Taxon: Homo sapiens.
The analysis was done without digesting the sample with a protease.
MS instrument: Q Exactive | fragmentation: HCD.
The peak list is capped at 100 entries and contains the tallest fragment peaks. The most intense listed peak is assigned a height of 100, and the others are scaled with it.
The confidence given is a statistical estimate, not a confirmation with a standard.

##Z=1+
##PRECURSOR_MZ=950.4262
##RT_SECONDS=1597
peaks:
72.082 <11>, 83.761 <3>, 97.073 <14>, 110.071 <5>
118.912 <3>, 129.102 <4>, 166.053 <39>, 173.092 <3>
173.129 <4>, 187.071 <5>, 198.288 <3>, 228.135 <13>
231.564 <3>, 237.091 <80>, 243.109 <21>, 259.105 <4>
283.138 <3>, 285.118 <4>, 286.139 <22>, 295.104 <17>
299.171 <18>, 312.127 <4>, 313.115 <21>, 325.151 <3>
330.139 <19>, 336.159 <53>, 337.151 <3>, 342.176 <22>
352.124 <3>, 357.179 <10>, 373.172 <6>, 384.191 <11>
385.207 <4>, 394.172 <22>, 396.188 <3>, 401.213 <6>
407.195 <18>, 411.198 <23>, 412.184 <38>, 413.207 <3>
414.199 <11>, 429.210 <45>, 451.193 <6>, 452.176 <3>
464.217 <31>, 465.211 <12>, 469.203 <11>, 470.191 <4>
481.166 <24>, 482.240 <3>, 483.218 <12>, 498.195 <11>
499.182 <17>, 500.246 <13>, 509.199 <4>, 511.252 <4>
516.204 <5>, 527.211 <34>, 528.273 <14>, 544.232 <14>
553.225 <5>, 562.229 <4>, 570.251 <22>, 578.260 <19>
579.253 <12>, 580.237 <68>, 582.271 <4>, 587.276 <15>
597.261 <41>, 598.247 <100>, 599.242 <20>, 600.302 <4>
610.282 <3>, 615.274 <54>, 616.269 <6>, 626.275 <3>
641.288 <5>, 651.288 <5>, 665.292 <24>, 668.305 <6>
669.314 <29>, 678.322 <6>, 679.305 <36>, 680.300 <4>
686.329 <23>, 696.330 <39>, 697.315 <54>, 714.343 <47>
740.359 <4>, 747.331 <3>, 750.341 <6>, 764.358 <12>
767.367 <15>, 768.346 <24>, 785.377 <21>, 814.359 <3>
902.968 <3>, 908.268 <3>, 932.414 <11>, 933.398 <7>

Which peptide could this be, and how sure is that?
GEVSNGAVAM[Oxidation] 0.99

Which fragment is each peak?
166.05 = y1, 237.09 = y2, 336.16 = y3, 407.20 = y4, 464.22 = y5, 578.26 = y6, 665.29 = y7, 764.36 = y8, 187.07 = b2, 286.14 = b3, 373.17 = b4, 544.23 = b6, 615.27 = b7, 714.34 = b8, 785.38 = b9, 173.09 = y2-CH4SO, 747.33 = y8-NH3, 469.20 = b5-H2O, 470.19 = b5-NH3, 527.21 = b6-NH3, 597.26 = b7-H2O, 598.25 = b7-NH3, 696.33 = b8-H2O, 697.32 = b8-NH3, 767.37 = b9-H2O, 768.35 = b9-NH3, 587.28 = a7, 932.41 = p-H2O, 933.40 = p-NH3, 228.14 = internal GAV, 243.11 = internal NGA, 259.11 = internal SNG, 299.17 = internal GAVA, 330.14 = internal SNGA, 342.18 = internal NGAV, 72.08 = immonium V

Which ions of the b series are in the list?
b2, b3, b4, b6, b7, b8 and b9.

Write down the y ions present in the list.
y1, y2, y3, y4, y5, y6, y7 and y8.

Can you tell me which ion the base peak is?
The ion b7-NH3 gives the peak at m/z 598.247; it corresponds to the first 7 residues (GEVSNGA), charge 1+ after loss of ammonia.

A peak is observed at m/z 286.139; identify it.
The ion b3 accounts for m/z 286.139: the first 3 residues (GEV), charge 1+.